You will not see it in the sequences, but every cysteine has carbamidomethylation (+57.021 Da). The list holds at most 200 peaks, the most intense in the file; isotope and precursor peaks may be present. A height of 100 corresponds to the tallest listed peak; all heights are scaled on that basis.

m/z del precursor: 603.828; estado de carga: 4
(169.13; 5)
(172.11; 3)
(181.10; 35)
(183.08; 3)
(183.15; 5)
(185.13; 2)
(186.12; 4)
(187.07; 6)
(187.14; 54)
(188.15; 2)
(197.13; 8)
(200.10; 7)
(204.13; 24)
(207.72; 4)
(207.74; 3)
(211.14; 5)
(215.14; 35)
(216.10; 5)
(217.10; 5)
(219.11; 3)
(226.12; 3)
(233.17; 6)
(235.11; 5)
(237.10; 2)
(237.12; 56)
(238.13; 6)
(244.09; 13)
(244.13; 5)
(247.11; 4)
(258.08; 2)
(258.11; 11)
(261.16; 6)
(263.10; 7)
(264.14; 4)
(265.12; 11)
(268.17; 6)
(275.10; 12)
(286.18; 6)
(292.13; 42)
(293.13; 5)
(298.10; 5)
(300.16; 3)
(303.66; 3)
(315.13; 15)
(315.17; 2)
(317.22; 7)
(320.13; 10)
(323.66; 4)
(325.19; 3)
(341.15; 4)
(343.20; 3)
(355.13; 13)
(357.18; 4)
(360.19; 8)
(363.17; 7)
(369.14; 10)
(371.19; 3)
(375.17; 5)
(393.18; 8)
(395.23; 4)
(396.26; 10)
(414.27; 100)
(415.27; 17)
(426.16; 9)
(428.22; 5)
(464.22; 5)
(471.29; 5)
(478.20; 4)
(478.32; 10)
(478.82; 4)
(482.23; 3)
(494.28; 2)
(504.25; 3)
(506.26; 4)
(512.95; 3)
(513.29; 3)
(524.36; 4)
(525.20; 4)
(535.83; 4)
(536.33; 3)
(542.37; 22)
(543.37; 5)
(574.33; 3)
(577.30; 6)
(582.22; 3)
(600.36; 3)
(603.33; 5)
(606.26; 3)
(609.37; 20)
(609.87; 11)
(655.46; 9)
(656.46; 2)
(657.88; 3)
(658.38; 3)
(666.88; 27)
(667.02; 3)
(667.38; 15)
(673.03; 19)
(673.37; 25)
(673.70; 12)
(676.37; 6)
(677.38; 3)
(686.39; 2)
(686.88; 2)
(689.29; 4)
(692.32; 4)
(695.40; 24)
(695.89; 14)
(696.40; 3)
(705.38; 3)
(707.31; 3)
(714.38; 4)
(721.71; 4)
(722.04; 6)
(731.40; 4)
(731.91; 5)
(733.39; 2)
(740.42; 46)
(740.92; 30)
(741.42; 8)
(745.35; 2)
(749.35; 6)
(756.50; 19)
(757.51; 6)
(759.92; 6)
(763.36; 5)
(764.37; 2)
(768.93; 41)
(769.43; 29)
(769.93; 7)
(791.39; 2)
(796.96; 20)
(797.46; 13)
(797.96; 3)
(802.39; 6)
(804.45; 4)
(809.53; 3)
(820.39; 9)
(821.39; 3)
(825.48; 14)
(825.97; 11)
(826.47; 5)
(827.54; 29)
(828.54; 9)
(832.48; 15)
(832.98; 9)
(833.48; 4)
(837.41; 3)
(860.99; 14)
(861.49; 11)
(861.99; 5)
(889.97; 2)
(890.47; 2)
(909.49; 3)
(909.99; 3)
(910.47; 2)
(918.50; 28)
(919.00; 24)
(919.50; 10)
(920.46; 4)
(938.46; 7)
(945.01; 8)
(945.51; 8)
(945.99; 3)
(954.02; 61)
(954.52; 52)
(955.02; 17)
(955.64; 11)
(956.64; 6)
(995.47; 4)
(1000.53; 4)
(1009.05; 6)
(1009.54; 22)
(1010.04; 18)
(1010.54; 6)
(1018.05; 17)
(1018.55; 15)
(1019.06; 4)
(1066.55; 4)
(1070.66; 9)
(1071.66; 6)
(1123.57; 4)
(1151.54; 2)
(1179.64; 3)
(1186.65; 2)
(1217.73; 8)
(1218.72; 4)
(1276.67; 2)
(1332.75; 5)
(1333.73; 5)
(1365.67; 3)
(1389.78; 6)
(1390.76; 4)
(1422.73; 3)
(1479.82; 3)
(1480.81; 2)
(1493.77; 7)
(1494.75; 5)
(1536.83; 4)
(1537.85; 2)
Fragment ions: -
Proposed peptides: unknown
Observed mass: 2411.283 Da

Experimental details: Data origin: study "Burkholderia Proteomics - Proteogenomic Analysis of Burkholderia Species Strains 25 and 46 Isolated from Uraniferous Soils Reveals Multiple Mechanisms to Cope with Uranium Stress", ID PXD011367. Sample organism: Burkholderia sp. H5.7(2011). Cell pellets lysed in SDS buffer with freeze-thaw and bead beating; SDS-PAGE lanes cut into four sections, in-gel trypsin digestion; nanoLC C18 60 min gradient, Q Exactive HF data-dependent MS/MS; three technical replicates. Sample details: strain: SRS-46; genome: SAMN08567954; material: cells; treatment: uranyl nitrate; dose: 1000 µM uranium; time: 1 day; medium: 4 M medium with 0.04% yeast extract. The digesting enzyme was trypsin.